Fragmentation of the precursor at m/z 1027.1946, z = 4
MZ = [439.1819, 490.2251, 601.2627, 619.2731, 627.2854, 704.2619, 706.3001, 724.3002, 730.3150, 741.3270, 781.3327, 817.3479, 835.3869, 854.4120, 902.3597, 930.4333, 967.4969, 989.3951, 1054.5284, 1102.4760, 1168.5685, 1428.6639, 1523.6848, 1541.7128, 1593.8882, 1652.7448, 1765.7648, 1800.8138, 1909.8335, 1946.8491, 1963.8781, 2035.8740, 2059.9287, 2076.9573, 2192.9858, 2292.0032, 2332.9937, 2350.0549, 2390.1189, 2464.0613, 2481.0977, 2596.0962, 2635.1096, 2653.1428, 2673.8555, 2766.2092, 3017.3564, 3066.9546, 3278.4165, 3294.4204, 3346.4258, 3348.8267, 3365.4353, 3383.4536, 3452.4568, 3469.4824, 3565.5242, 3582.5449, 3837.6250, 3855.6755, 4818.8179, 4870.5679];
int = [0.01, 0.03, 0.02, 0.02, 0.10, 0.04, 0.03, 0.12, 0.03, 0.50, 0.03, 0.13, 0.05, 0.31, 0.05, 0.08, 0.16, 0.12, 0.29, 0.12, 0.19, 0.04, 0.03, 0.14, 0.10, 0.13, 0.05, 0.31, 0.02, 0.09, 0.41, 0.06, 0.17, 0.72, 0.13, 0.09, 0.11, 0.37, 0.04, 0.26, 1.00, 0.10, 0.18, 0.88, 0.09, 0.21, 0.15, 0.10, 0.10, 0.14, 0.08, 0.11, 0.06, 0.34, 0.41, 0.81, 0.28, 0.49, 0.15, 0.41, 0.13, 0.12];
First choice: YSSGELSSYDNHIGDMGTDLYMQNMQNSLINHEEGR
Posterior probability: 99%
Modifications: none | Chemical formula: C170H257N49O64S3 | Monoisotopic mass: 4104.7524 Da | Precursor error: -0.8 ppm | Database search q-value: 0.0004 | Organism: Clostridioides difficile | Neutral mass: 4104.749 Da | Residues whose order the peaks leave open: Y1-S2, S3-E5, S7-H12, G14-D15, G17-D19, N24-Q26, E33-R36
Annotated peaks: {"490.2251": "y4", "619.2731": "b6-H2O", "627.2854": "y5", "706.3001": "b7-H2O", "724.3002": "y6-NH3", "741.3270": "y6", "835.3869": "y14++", "854.4120": "y7", "967.4969": "y8", "1054.5284": "y9", "1168.5685": "y10", "1541.7128": "y13", "1652.7448": "y14-NH3", "1800.8138": "y15", "1946.8491": "y16-NH3", "1963.8781": "y16", "2059.9287": "y17-NH3", "2076.9573": "y17", "2350.0549": "y20", "2464.0613": "y21-NH3", "2481.0977": "y21", "2653.1428": "y23", "2766.2092": "y24", "3278.4165": "y28-NH3", "3365.4353": "b30", "3452.4568": "y30-NH3", "3469.4824": "y30", "3565.5242": "y31-NH3", "3582.5449": "y31", "3837.6250": "y34-H2O", "3855.6755": "y34"}

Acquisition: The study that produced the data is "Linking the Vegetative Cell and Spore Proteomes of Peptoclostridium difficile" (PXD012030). The sample comes from Clostridioides difficile 630. The sample: strain: 630; method: 15N metabolic labelling; ZIC-HILIC fractionation; nanoLC FT-ICR MS/MS. The peptides result from digestion with trypsin.